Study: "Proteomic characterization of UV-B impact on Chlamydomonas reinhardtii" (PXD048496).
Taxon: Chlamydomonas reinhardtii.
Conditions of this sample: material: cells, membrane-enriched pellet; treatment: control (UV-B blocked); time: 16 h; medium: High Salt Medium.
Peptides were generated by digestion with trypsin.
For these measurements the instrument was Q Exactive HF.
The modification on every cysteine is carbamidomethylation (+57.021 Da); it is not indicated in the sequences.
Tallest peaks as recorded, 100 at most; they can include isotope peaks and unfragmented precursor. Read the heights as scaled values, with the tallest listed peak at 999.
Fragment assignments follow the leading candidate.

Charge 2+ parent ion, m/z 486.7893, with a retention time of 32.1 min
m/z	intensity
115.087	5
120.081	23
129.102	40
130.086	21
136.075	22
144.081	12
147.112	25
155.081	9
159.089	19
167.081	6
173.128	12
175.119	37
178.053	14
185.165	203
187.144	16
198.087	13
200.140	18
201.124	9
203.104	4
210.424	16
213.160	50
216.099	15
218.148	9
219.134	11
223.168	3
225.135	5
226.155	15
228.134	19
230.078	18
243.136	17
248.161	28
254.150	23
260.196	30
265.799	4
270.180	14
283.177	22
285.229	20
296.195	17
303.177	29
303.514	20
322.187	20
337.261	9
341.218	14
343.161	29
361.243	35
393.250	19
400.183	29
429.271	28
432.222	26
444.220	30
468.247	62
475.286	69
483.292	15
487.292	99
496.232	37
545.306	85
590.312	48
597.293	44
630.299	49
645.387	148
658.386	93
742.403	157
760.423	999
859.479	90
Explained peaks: y1 +K (147.112), y2 +T (248.161), y3 +L (361.243), y4 +N (475.286), y5 +D (590.312), y7 +GL (760.423), y8 +V (859.479), b2 +LV (213.160), b3 +G (270.180), y1-H2O (129.102), y1-NH3 (130.086), y7-H2O (742.403), a2 (185.165), int(NL-CO) (200.140), int(NL) (228.134), int(DN) (230.078), int(LDN) (343.161), int(GLDN) (400.183)
ID: LVGLDNLTK (confidence 99%)
Elemental formula: C43H77N11O14
Calculated monoisotopic mass: 971.5651 Da
Mass error: -1.1 ppm
Bonds covered: 8 of 8
Observed mass: 971.564 Da